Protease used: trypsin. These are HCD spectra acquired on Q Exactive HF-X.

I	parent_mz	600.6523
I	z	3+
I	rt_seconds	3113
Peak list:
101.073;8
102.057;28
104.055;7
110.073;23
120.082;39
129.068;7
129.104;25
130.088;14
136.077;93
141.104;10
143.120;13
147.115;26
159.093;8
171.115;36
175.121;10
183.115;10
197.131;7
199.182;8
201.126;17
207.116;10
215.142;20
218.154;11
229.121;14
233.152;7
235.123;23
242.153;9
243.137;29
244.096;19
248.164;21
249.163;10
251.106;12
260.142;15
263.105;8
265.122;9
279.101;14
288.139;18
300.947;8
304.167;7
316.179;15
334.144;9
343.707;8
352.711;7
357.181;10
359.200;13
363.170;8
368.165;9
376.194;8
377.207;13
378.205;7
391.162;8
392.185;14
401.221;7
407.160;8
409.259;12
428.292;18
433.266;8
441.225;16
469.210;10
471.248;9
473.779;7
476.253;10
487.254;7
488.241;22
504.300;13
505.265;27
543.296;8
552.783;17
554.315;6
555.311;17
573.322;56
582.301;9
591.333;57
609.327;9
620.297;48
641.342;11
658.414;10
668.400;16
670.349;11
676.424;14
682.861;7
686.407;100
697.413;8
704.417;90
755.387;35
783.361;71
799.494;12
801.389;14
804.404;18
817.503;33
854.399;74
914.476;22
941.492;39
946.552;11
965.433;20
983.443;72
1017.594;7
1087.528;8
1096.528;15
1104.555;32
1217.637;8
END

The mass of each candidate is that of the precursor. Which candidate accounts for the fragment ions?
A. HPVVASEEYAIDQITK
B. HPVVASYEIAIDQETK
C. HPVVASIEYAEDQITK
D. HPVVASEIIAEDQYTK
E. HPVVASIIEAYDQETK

Result: E, HPVVASIIEAYDQETK. Compare the matched b and y ions: 6 for A, 9 for B, 9 for C, 10 for D and 18 for E.

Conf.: 0.99
Peak assignments: 147.12 = y1; 248.16 = y2; 377.21 = y3; 505.27 = y4; 620.30 = y5; 783.36 = y6; 392.19 = y6++; 854.40 = y7; 983.44 = y8; 1096.53 = y9; 235.12 = b2; 433.27 = b4; 504.30 = b5; 591.33 = b6; 704.42 = b7; 352.71 = b7++; 817.50 = b8; 409.26 = b8++; 946.55 = b9; 473.78 = b9++; 1017.59 = b10; 129.10 = y1-H2O; 130.09 = y1-NH3; 359.20 = y3-H2O; 487.25 = y4-H2O; 488.24 = y4-NH3; 965.43 = y8-H2O; 316.18 = b3-H2O; 573.32 = b6-H2O; 686.41 = b7-H2O; 343.71 = b7-H2O++; 799.49 = b8-H2O; 676.42 = a7; 143.12 = internal-VA-CO; 171.12 = internal-VA; 183.12 = internal-SI-H2O; 197.13 = internal-PV; 201.13 = internal-SI; 215.14 = internal-IE-CO; 243.14 = internal-IE; 244.10 = internal-DQ; 251.11 = internal-YD-CO; 279.10 = internal-YD; 407.16 = internal-YDQ; 101.07 = imm(Q); 102.06 = imm(E); 110.07 = imm(H); 136.08 = imm(Y)